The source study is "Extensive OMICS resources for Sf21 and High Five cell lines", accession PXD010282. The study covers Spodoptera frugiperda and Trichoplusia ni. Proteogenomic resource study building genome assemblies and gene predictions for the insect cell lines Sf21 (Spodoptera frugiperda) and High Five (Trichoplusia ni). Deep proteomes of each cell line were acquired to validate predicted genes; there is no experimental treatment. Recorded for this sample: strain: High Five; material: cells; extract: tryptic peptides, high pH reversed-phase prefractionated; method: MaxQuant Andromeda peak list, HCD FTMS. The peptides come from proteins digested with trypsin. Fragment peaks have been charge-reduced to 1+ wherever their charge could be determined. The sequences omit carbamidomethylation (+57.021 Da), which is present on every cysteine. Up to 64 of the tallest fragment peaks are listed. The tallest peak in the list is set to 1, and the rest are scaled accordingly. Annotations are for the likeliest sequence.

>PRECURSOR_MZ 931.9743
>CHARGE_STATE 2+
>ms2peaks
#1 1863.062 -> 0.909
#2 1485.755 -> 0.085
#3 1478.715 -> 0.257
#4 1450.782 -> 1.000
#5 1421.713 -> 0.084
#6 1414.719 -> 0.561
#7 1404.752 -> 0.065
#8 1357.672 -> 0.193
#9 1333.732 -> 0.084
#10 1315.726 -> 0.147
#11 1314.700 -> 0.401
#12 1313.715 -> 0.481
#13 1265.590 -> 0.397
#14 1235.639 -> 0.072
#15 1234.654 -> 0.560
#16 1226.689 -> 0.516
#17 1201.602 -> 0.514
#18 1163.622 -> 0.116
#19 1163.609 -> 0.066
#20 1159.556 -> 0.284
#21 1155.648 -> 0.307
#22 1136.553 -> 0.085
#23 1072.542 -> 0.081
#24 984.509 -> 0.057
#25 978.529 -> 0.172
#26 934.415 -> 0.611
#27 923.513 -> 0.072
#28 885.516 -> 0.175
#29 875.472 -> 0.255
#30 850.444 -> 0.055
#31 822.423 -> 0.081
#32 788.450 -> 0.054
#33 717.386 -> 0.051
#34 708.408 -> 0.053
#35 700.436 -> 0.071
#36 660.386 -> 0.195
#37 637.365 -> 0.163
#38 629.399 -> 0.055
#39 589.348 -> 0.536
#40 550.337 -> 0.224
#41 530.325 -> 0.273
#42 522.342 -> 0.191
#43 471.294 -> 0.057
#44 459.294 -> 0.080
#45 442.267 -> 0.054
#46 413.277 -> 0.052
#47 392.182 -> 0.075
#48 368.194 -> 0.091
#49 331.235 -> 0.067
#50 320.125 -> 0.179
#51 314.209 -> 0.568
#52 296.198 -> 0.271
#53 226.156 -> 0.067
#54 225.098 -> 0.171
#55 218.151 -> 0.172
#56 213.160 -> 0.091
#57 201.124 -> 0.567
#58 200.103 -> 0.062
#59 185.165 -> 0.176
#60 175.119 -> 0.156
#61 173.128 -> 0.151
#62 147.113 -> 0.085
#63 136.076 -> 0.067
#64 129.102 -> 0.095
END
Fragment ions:
173.128	a2
175.119	y1
201.124	b2
296.198	b3-H2O
314.209	b3
442.267	b5
589.348	y5
660.386	y6
788.450	y7
875.472	y8
1136.553	y10
1201.602	y11-CH4SO
1265.590	y11
1414.719	y14-CH4SO
1478.715	y14
1485.755	y15-CH4SO
Peptide call: ISLAGGVENM[+15.9949]SQAPFAVR
Est. probability: 0.99
PTMs: oxidation on M10 | Chemical formula: C80H131N23O26S | Calculated mass: 1861.9356 Da | Mass error: -0.9 ppm | Cleavages seen: 11 of 17 | Source protein: 3-ketoacyl-CoA thiolase, mitochondrial (LOC113502224, A0A7E5WFP5) | Taxon: Trichoplusia ni | Residues whose order the peaks leave open: I1-S2, G6-V7, N9-M10, P14-V17